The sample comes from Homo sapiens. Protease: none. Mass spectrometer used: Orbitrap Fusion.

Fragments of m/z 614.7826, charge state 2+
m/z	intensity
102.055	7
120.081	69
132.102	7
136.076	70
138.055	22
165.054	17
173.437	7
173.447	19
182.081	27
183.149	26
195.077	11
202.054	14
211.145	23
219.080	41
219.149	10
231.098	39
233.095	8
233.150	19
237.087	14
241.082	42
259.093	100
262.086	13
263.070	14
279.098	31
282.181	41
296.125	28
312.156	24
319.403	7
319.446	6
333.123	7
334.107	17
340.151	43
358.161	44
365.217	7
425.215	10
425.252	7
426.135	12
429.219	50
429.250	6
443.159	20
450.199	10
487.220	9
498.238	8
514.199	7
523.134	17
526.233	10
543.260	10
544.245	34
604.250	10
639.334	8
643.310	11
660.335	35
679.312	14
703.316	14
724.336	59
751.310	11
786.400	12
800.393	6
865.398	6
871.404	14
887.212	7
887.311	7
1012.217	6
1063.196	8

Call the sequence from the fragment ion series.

Precursor: m/z 614.7826; charge: 2+; neutral mass: 1227.551 Da.

Reading from the C-terminal end, the y series starts at water plus a proton (19.018):
y1 182.081: +163.063 = Y
y2 296.125: +114.044 = N
y3 443.159: +147.034 = M(+15.99)
y4 514.199: +71.040 = A
y6 724.336: +210.137 = a gap, perhaps L/I + P
y7 871.404: +147.068 = F
Last y ion to whole peptide (MH+): 357.15 = a gap, not read here

From a start of one proton (1.007), the b ions read from the N-terminal end:
b2 259.093: +258.086 = maybe E + E
b3 358.161: +99.068 = V
b? 786.400: +428.239 = a gap, not read here
Remainder from the last b ion to MH+ minus water: 424.15 = a gap, not read here

Partial sequence: <258.086>VF<210.137>AM(+15.99)NY.

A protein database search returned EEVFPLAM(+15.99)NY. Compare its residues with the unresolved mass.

Gap 258.086 -> EE (258.085)
Gap 210.137 -> PL (210.137)
Total: 1227.548 Da calculated, 1227.551 Da from the precursor.

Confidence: 99%
What each peak is: a1 (102.06); immonium F (120.08); immonium Y (136.08); y1 (182.08); internal-PL-CO (183.15); internal-PL (211.15); internal-AM(+15.99) (219.08); a2 (231.10); b2-H2O (241.08); b2 (259.09); internal-M(+15.99)N (262.09); y2-NH3 (279.10); internal-PLA (282.18); y2 (296.13); internal-AM(+15.99)N (333.12); b3-H2O (340.15); b3 (358.16); y3-NH3 (426.14); internal-PLAM(+15.99) (429.22); internal-FPLA (429.25); y3 (443.16); y4-CH4SO (450.20); b4-H2O (487.22); y4 (514.20); internal-PLAM(+15.99)N (543.26); y6-CH4SO (660.34); y6 (724.34); b7 (786.40); y7 (871.40)